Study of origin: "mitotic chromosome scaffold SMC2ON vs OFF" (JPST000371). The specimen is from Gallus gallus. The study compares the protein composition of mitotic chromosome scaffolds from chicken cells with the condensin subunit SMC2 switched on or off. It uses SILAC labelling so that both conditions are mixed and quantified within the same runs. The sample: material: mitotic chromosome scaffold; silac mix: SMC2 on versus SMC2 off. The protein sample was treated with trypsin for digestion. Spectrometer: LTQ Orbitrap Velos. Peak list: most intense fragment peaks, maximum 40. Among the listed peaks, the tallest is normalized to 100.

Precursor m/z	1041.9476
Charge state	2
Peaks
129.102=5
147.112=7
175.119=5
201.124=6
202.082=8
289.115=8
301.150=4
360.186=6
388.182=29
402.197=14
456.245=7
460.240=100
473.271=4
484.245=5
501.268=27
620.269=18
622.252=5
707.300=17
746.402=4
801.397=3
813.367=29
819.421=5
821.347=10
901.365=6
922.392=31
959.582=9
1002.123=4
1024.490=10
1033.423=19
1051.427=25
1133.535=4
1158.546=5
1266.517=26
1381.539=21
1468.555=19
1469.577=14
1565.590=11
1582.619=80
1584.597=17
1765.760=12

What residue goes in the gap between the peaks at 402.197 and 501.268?
The difference is 99.071, which corresponds to valine (V), residue mass 99.068.

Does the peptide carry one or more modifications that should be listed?
Yes, carbamidomethylation on C15.

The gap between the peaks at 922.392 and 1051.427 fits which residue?
That is a gap of 129.035, so it matches glutamate (E) (residue mass 129.043).

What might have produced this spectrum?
{"ISSNVNSDSQETNSC[+57.0215]PSEK": "confident"}

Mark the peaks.
y1-H2O at 129.10, y1 at 147.11, b2 at 201.12, SN internal at 202.08, SSN internal at 289.12, SNV internal at 301.15, SSNV internal at 388.18, b4 at 402.20, y4 at 460.24, a5 at 473.27, b5-NH3 at 484.25, b5 at 501.27, y5 at 620.27, y6 at 707.30, y7 at 821.35, y8 at 922.39, p-NH3++ at 1033.42, y9 at 1051.43, y11 at 1266.52, y12 at 1381.54, y14-NH3 at 1565.59, y14 at 1582.62

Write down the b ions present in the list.
b2, b4 and b5.

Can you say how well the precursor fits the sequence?
m/z calculated: 1041.9477. Resulting error: -0.1 ppm.